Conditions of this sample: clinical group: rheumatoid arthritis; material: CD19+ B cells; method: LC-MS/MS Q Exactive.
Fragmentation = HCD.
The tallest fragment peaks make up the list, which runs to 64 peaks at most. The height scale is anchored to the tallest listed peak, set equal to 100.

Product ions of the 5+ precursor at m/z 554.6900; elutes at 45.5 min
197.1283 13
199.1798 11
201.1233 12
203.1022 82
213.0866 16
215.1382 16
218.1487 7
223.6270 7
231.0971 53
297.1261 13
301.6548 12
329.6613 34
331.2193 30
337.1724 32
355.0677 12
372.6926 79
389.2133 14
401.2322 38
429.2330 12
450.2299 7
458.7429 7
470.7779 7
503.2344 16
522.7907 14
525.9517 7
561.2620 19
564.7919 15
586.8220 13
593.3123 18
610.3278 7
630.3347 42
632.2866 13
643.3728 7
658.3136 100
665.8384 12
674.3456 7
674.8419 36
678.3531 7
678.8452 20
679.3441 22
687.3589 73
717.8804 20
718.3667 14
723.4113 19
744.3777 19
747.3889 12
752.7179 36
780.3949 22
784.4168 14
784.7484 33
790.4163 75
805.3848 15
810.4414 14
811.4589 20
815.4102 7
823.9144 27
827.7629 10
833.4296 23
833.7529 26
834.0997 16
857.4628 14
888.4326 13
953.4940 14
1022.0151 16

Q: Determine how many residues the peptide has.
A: 24 residues in total.

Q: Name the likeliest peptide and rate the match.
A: AVTELGRPVAESWNSQKDILEDRR
Est. probability: 0.99

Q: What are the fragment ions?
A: 331.2193 [y2], 223.6270 [y3++], 401.2322 [y6++], 458.7429 [y7++], 522.7907 [y8++], 586.8220 [y9++], 630.3347 [y10++], 687.3589 [y11++], 780.3949 [y12++], 823.9144 [y13++], 888.4326 [y14++], 1022.0151 [y17++], 752.7179 [y19+++], 790.4163 [y20+++], 833.4296 [y21+++], 450.2299 [y7-NH3++], 678.3531 [y11-H2O++], 678.8452 [y11-NH3++], 815.4102 [y13-NH3++], 679.3441 [y11-NH3++ iso1]

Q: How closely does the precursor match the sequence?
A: The calculated value is m/z 554.6914, and the resulting error is -2.5 ppm.

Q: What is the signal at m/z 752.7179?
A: The identity of the m/z 752.7179 peak is y19+++: the last 19 residues (GRPVAESWNSQKDILEDRR), charge 3+.

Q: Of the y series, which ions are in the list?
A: y2, y3, y6, y7, y8, y9, y10, y11, y12, y13, y14, y17, y19, y20 and y21.